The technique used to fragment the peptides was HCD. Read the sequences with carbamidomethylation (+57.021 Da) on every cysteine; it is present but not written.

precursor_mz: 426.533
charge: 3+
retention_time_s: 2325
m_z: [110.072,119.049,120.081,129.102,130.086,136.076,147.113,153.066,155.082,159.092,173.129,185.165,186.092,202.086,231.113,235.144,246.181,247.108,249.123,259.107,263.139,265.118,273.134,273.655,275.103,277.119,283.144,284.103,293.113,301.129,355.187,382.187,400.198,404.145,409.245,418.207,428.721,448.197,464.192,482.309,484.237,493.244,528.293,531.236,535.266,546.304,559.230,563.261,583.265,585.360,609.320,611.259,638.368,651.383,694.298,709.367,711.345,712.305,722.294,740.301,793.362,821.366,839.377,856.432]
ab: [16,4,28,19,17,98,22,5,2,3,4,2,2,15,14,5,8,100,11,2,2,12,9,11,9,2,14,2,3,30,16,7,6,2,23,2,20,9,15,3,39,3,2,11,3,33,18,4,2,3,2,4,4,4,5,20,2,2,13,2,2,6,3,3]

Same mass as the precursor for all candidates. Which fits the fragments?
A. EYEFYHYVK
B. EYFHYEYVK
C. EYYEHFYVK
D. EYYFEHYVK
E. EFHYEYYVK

Option A. The b and y ion matches total 11 for A, 6 for B, 5 for C, 7 for D and 4 for E.

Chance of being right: 99%
Peak assignments: 110.07 -> imm. H | 120.08 -> imm. F | 129.10 -> y1-H2O | 130.09 -> y1-NH3 | 136.08 -> imm. Y | 147.11 -> y1 | 235.14 -> int. YV-CO | 246.18 -> y2 | 249.12 -> int. EF-CO | 259.11 -> int. EF-H2O | 263.14 -> int. YV | 265.12 -> a2 | 273.13 -> int. YH-CO | 273.66 -> y4²⁺ | 275.10 -> b2-H2O | 277.12 -> int. EF | 293.11 -> b2 | 301.13 -> int. YH | 355.19 -> y5²⁺ | 400.20 -> int. HYV | 404.15 -> b3-H2O | 409.25 -> y3 | 428.72 -> y6²⁺ | 448.20 -> int. FYH | 464.19 -> int. YHY | 484.24 -> y7-H2O²⁺ | 493.24 -> y7²⁺ | 528.29 -> y4-H2O | 546.30 -> y4 | 563.26 -> int. YHYV | 611.26 -> int. FYHY | 709.37 -> y5 | 856.43 -> y6